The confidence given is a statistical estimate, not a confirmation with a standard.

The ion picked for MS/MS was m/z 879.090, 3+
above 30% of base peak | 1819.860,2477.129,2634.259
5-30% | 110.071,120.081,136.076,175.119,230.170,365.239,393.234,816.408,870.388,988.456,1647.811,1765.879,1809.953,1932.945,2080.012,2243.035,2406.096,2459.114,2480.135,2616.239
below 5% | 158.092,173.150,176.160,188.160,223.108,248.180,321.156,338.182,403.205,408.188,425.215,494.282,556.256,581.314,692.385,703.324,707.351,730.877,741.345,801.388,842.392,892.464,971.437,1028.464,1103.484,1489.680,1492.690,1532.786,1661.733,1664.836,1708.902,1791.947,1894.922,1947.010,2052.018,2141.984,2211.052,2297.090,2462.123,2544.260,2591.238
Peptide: (+229.16)-YTSC(+57.02)ETGFK(+229.16)DGDLFMSYR
Match confidence: 99%
Also possible: n/a
PTMs: a TMT 6/10/11-plex tag on the N-terminus, carbamidomethylation on C4 and a TMT 6/10/11-plex tag on K9
Chemical formula: C111[13C]8H177N25[15N]2O36S2
Calculated mass: 2634.2500 Da
Explained intensity: 50%
Bonds covered: 16 of 17
Protein: Cytosolic purine 5'-nucleotidase (NT5C2, P49902)
Order taken from the database: G11-D12
Annotated peaks:
120.081 Imm-F
136.076 Imm-Y
158.092 y1-NH3
175.119 y1
230.170 tag ion
321.156 y2-NH3
338.182 y2
365.239 a1
393.234 b1
408.188 y3-NH3
425.215 y3
494.282 b2
556.256 y4
581.314 b3
703.324 y5
730.877 y10++
741.345 b4
816.408 y6
842.392 a5
870.388 b5
971.437 b6
988.456 y8
1028.464 b7
1103.484 y9
1532.786 b9
1647.811 b10
1664.836 y12
1765.879 y13
1819.860 b12
1894.922 y14
1932.945 b13
2052.018 a14
2080.012 b14
2141.984 y16
2211.052 b15
2243.035 y17

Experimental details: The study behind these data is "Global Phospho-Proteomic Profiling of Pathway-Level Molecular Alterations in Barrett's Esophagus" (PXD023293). The sample was prepared from Homo sapiens. Enzymatic digestion was performed using trypsin. The mass spectrometer was Q Exactive HF-X. Where isotope peaks gave a fragment's charge, it was converted to its singly charged m/z.